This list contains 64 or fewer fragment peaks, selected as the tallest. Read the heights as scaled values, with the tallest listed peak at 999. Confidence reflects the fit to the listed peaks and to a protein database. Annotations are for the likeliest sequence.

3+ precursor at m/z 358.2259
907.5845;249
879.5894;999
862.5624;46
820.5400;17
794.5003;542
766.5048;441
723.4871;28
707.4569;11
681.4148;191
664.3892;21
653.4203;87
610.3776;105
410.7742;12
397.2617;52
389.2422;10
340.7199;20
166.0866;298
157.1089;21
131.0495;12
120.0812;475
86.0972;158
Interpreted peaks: 86.0972 is imm(L/I), 120.0812 is imm(F), 166.0866 is y1, 389.2422 is b7-NH3²⁺, 610.3776 is b5, 653.4203 is a6, 664.3892 is b6-NH3, 681.4148 is b6, 766.5048 is a7, 794.5003 is b7, 879.5894 is a8, 907.5845 is b8
Best hit: RPRLSAILF (prob. 99%)
Modifications: none | Molecular formula: C50H85N15O11 | Mass error: +0.5 ppm | Intensity explained: 94% | Protein's organism: Homo sapiens | Precursor neutral mass: 1071.656 Da | Residues the ladder does not order: R1-S5

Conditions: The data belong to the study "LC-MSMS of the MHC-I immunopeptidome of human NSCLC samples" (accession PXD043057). Sample species: Homo sapiens. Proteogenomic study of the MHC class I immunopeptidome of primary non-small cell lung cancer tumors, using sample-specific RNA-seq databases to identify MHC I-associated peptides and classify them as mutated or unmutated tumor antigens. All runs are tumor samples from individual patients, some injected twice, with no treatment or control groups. Conditions of this sample: material: lung tumor tissue; clinical group: non-small cell lung carcinoma; extract: MHC class I immunoprecipitation (W6/32), eluted peptides. Protease treatment was omitted before the peptides were measured. Acquisition was done on orbitrap.